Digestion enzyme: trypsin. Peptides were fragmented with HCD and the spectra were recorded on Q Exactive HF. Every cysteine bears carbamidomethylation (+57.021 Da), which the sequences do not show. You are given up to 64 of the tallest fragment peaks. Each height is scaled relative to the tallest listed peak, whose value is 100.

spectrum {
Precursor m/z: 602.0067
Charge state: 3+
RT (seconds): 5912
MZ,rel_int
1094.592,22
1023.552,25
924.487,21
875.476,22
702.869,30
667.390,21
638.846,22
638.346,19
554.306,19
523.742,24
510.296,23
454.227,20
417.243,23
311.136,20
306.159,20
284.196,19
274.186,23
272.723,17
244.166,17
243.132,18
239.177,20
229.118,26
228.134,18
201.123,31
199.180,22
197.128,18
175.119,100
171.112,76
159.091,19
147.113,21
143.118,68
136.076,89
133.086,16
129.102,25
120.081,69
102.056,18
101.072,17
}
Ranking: {"VAIVQQAAVQELHIER": 0.99}
Molecular formula: C79H134N24O24
Calculated mass: 1803.0003 Da
Error: -1.1 ppm
Backbone bonds with an ion: 9 of 15
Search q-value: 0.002
Assignments: 175.119 = y(1), 417.243 = y(3), 554.306 = y(4), 667.390 = y(5), 924.487 = y(7), 1023.552 = y(8), 1094.592 = y(9), 171.112 = b(2), 284.196 = b(3), 638.346 = y(11)-H2O 2+, 702.869 = y(12)-NH3 2+, 143.118 = a(2), 228.134 = internal-VQ, 243.132 = internal-EL, 101.072 = immonium Q, 102.056 = immonium E, 638.846 = y(11)-H2O 2+ M+1